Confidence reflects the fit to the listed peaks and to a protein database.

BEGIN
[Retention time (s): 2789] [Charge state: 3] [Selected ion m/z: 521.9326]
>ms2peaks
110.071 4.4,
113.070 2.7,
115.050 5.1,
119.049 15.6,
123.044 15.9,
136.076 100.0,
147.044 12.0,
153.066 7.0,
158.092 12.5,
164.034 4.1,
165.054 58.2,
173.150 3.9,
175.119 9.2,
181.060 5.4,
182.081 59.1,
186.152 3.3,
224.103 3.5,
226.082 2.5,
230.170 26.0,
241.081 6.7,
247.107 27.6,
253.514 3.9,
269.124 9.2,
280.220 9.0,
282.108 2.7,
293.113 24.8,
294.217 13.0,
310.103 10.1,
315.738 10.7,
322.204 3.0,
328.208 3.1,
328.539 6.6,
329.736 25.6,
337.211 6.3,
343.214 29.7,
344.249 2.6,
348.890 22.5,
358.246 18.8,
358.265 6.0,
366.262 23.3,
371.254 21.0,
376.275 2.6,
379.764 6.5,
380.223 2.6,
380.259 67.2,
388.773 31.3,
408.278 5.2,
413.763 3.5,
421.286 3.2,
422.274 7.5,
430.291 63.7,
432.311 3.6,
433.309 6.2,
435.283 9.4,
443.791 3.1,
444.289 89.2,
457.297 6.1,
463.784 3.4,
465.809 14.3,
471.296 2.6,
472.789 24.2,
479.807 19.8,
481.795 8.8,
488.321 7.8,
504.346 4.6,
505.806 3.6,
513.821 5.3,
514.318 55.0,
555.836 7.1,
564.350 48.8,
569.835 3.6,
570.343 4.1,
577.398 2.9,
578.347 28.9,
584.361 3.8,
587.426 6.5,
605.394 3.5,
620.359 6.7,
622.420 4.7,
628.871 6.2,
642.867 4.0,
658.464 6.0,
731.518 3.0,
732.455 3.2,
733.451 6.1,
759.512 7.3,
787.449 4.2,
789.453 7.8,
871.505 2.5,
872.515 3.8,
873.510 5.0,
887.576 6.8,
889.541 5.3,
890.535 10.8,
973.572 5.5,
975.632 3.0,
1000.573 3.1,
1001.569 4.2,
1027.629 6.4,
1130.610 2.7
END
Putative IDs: {"[+229.1629]-K[+229.1629]ATQAS[+79.9663]QEY": "99%"}
Formula: C59[13C]8H109N14[15N]2O24P
Matched intensity: 44%
Protein match: Histone H2AX (H2AX, P16104)
Location: 135-143
Taxon: Homo sapiens
Peak assignments:
136.076,imm Y
182.081,y1
230.170,whole tag
293.113,y2-H2O
294.217,b1(2+)
329.736,b2(2+)
371.254,b3-H2O(2+)
380.259,b3(2+)
435.283,b4-H2O(2+)
444.289,b4(2+)
471.296,b5-NH3(2+)
479.807,b5(2+)
514.318,b6-H3PO4(2+)
578.347,b7-H3PO4(2+)
587.426,b1
642.867,b8-H3PO4(2+)
658.464,b2
731.518,a3
759.512,b3
887.576,b4
1027.629,b6-H3PO4

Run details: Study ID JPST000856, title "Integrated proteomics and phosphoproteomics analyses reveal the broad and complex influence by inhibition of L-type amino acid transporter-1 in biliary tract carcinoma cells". Source organism: Homo sapiens. The sample: strain: HuCCT1; material: biliary tract cancer cells; extract: IMAC phosphopeptide enrichment. Proteins were proteolysed with trypsin. The data come from Q Exactive.